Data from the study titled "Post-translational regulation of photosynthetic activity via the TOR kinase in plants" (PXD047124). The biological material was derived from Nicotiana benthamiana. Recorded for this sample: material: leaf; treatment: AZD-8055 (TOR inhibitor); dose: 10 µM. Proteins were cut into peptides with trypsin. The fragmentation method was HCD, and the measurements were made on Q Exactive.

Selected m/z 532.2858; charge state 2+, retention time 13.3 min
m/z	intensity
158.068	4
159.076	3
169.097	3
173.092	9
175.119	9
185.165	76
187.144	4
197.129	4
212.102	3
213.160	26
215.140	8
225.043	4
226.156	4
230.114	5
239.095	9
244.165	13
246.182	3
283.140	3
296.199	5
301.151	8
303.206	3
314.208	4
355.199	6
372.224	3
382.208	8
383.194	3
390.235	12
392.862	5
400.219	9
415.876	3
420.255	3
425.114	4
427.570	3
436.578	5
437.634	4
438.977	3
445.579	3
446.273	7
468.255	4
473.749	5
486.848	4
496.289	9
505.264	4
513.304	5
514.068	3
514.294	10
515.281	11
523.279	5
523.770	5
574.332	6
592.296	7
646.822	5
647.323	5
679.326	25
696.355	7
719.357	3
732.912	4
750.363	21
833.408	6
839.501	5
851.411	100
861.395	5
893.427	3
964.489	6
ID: VITASSDGSVK, almost certain
Modified residues: none | Formula: C44H78N12O18 | Calculated monoisotopic mass: 1062.5557 Da | Explained intensity: 60% | Backbone bonds with an ion: 8 of 10 | Neutral mass: 1062.557 Da | Stretches of unproven order: G8-S9, V10-K11
Ions assigned:
* 159.076 = int AS
* 173.092 = int TA
* 185.165 = a2+
* 187.144 = int IT-CO
* 197.129 = int IT-H2O
* 213.160 = b2+
* 215.140 = int IT
* 246.182 = y2+
* 296.199 = b3-H2O+
* 314.208 = b3+
* 372.224 = y4-H2O+
* 390.235 = y4+
* 473.749 = y10-H2O++
* 505.264 = y5+
* 523.279 = prec-H2O++
* 523.770 = prec-NH3++
* 592.296 = y6+
* 679.326 = y7+
* 750.363 = y8+
* 833.408 = y9-H2O+
* 851.411 = y9+
* 964.489 = y10+